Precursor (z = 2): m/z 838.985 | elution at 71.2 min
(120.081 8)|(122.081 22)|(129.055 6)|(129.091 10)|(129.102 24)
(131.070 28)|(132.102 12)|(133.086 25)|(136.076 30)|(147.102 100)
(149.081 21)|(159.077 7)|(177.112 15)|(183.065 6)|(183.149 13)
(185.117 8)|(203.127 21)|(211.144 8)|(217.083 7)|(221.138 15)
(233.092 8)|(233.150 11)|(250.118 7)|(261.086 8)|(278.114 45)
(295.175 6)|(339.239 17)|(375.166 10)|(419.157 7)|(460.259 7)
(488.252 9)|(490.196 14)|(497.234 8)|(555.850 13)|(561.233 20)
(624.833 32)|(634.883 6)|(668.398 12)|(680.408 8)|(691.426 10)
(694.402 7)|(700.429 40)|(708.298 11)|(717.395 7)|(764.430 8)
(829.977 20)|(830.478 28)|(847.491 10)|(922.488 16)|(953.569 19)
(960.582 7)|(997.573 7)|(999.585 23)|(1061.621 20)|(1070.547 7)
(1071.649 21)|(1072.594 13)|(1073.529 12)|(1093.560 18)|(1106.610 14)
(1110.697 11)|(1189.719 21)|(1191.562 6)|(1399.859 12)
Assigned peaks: 132.102 = y1, 136.076 = immonium Y, 233.150 = y2, 250.118 = a2, 261.086 = b2-NH3, 278.114 = b2, 339.239 = PIK internal, 375.166 = b3, 460.259 = a4, 488.252 = b4, 691.426 = y13-H2O^2, 694.402 = b12^2, 700.429 = y13^2, 717.395 = b6, 764.430 = b14-H2O^2, 829.977 = parent-H2O^2, 830.478 = b7, 847.491 = y8, 960.582 = y9, 1061.621 = y10, 1189.719 = y11, 1399.859 = y13
Call: YNPIKTLKTNTIGTL - 0.99
Modified residues: none | Monoisotopic mass: 1675.9509 Da | Matched intensity: 34% | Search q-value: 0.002 | Protein: UDP-glucuronic acid decarboxylase 1 (UXS1, Q8NBZ7) | Location: 170-184 | Order not fixed by the main ion series: Y1-N2, K8-I12

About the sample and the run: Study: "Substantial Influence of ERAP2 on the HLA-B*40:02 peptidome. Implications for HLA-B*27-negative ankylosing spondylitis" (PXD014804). The sample was taken from Homo sapiens. Experimental condition: strain: HMy2.C1R transfected with HLA-B*40:02; material: B lymphoblastoid cells; extract: HLA class I-bound peptides (W6/32 immunoaffinity, acid elution). Enzyme: none (no digestion step). Acquisition details: instrument Q Exactive, fragmentation HCD.